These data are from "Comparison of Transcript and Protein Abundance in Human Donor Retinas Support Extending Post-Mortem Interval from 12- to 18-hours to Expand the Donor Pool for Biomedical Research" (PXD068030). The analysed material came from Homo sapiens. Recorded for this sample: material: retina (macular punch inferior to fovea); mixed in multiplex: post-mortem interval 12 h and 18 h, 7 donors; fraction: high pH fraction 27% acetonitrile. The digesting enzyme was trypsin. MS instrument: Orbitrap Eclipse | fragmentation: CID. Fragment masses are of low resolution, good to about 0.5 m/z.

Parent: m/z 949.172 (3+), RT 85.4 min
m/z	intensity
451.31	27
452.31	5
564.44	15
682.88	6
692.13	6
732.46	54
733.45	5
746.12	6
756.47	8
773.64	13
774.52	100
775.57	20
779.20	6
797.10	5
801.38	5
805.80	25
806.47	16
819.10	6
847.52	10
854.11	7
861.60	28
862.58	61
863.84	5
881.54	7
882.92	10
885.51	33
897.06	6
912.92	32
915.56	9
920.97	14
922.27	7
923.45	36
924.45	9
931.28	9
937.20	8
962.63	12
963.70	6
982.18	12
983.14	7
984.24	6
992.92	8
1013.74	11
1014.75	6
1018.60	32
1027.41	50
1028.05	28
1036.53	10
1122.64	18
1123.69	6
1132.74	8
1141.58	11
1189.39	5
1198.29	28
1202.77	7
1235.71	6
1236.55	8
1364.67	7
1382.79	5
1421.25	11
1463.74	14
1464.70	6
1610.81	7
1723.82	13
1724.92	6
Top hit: [TMTpro]-EM[Oxidation]NDLPDTQVFIC[Carbamidomethyl]TSPLLK[TMTpro], probability 99%
PTMs: a TMTpro tag on the N-terminus, oxidation on M2, carbamidomethylation on C13 and a TMTpro tag on K19; Elemental formula: C113[13C]14H207N25[15N]4O39S2; Theoretical neutral mass: 2844.4898 Da; Explained intensity: 67%; Bonds covered: 12 of 18; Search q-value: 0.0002; Measured neutral mass: 2844.494 Da; Order not fixed by the main ion series: E1-D4, P6-T8, P16-L17
Ions assigned:
* 774.52 = y4
* 862.58 = b12++
* 732.46 = b10++
* 1027.41 = b15-H2O++
* 923.45 = b5
* 1018.60 = y15++
* 1198.29 = b18++
* 861.60 = y5
* 451.31 = y1
* 805.80 = b11++ or y11++
* 775.57 = y4 13C
* 1122.64 = y7
* 564.44 = y2
* 1463.74 = b10
* 1723.82 = b12
* 962.63 = y6
* 1141.58 = b17++
* 1036.53 = b15++
* 924.45 = b5 13C
* 1132.74 = b17-H2O++
* 1236.55 = b8
* 756.47 = y4-H2O
* 992.92 = b14++
* 1364.67 = b9
* 1610.81 = b11
* 1123.69 = y7 13C
* 1235.71 = y8
* 963.70 = y6 13C
* 1464.70 = b10 13C
* 692.13 = y9++
* 1724.92 = b12 13C
* 1382.79 = y9
* 452.31 = y1 13C